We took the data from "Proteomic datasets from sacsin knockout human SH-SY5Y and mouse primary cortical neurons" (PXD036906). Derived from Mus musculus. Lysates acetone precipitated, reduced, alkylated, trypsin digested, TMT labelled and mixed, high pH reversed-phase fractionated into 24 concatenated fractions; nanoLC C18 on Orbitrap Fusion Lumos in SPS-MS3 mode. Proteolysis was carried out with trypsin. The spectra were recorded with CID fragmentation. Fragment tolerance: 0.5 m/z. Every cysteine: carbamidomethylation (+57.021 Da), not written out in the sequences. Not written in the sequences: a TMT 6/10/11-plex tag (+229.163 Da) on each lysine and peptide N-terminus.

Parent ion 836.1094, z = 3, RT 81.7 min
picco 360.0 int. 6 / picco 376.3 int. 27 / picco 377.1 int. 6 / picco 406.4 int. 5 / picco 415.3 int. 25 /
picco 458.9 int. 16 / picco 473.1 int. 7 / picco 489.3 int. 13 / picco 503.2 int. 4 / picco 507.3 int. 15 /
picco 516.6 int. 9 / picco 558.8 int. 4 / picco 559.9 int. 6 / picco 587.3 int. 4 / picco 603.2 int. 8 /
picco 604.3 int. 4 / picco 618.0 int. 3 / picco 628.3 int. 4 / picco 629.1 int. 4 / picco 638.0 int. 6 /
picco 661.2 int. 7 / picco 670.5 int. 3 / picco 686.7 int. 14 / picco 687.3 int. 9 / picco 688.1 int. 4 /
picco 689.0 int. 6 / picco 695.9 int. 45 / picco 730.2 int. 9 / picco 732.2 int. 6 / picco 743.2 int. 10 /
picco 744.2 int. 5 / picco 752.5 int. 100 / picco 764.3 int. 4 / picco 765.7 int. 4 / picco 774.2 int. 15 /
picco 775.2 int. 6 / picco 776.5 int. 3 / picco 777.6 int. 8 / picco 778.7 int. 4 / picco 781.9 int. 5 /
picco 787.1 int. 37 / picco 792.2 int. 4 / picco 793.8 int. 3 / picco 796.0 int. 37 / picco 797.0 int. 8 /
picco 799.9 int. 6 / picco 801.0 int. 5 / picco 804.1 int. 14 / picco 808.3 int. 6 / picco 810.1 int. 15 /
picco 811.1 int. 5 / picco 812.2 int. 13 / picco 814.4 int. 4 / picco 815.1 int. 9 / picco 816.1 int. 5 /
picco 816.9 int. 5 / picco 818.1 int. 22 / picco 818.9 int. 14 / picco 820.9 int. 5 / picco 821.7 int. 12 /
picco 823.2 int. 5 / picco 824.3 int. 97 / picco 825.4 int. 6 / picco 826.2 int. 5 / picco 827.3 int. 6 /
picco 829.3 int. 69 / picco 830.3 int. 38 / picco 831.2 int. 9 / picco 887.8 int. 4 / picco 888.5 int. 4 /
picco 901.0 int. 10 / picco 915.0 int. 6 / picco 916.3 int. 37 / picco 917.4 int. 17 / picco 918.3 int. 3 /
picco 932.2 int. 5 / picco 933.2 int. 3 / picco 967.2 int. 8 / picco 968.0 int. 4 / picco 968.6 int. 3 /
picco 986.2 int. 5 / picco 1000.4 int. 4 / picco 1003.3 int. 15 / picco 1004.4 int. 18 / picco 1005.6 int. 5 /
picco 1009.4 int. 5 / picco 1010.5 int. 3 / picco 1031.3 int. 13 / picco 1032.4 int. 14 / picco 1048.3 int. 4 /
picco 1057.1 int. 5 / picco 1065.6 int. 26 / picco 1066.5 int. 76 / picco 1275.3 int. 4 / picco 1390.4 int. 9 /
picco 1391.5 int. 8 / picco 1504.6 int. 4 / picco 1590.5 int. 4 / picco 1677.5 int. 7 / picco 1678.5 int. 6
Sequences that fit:
1. CLGTLGTVDEDLSSPENLK | high
Mods: only the fixed ones; Chemical formula: C101[13C]8H182N24[15N]2O38S; Calculated monoisotopic mass: 2505.3038 Da; Error: +1.0 ppm; Matched intensity: 52%; Cleavages seen: 13 of 18; Protein match: Testis-expressed protein 10 (Tex10, Q3URQ0); Residues: 299-317; Species: Mus musculus; Residues the ladder does not order: C1-L2, G3-T4, G6-T7, D9-D11
Explained peaks: 489.3 is y2 +LK | 603.2 is y3 +N | 732.2 is y4 +E | 829.3 is y5 +P | 415.3 is y5++ | 916.3 is y6 +S | 458.9 is y6++ | 1003.3 is y7 +S | 503.2 is b2 +CL | 661.2 is b4 +GT | 774.2 is b5 +L | 932.2 is b7 +GT | 1031.3 is b8 +V | 1390.4 is b11 +DED | 695.9 is b11++ | 752.5 is b12++ +L | 1590.5 is b13 +S | 796.0 is b13++ | 1677.5 is b14 +S | 887.8 is b15++ +P | 1009.4 is b17++ +EN | 1066.5 is b18++ +L | 812.2 is y5-NH3 | 629.1 is b10-H2O++ | 686.7 is b11-H2O++ | 743.2 is b12-H2O++ | 604.3 is y3 13C | 775.2 is b5 13C | 830.3 is y5 13C | 917.4 is y6 13C | 933.2 is b7 13C | 1391.5 is b11 13C | 1678.5 is b14 13C